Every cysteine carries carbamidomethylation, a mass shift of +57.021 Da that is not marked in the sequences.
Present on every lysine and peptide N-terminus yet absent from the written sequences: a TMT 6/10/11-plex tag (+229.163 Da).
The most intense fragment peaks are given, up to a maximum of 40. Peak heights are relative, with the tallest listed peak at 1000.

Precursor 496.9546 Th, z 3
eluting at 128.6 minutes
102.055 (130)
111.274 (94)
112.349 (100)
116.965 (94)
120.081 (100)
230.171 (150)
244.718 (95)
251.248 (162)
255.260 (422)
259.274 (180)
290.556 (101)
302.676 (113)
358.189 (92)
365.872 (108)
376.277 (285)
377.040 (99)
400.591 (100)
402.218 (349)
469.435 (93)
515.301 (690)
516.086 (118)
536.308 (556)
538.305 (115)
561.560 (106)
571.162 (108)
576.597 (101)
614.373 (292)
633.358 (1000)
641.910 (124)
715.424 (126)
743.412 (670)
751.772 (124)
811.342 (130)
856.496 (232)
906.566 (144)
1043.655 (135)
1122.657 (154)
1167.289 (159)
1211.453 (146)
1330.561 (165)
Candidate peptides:
1. GDLVELPCK (near certain, 99%)
PTMs: only the fixed ones
Precursor error: -0.3 ppm
Intensity explained: 53%
Bond coverage: 7 of 8
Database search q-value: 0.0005
Measured neutral mass: 1487.842 Da
Peak identities:
102.055 (130) immonium E
111.274 (94) none
112.349 (100) none
116.965 (94) none
120.081 (100) none
230.171 (150) cleaved tag
244.718 (95) none
251.248 (162) none
255.260 (422) none
259.274 (180) none
290.556 (101) none
302.676 (113) none
358.189 (92) none
365.872 (108) none
376.277 (285) y1
377.040 (99) none
400.591 (100) none
402.218 (349) b2
469.435 (93) none
515.301 (690) b3
516.086 (118) none
536.308 (556) y2
538.305 (115) none
561.560 (106) none
571.162 (108) none
576.597 (101) none
614.373 (292) b4
633.358 (1000) y3
641.910 (124) none
715.424 (126) none
743.412 (670) b5
751.772 (124) none
811.342 (130) none
856.496 (232) b6
906.566 (144) none
1043.655 (135) none
1122.657 (154) none
1167.289 (159) none
1211.453 (146) none
1330.561 (165) none

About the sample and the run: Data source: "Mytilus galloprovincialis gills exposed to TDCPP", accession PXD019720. Sample source (organism): Mytilus galloprovincialis. Sample details: run type: fraction series; material: gills; mixed conditions: control, solvent control (acetone) and TDCPP 10 µg/L at 7 and 28 days; extract: high pH reversed-phase peptide fraction; fraction: fraction 4. The enzyme used for digestion was trypsin. Note that the instrument was LTQ Orbitrap Elite.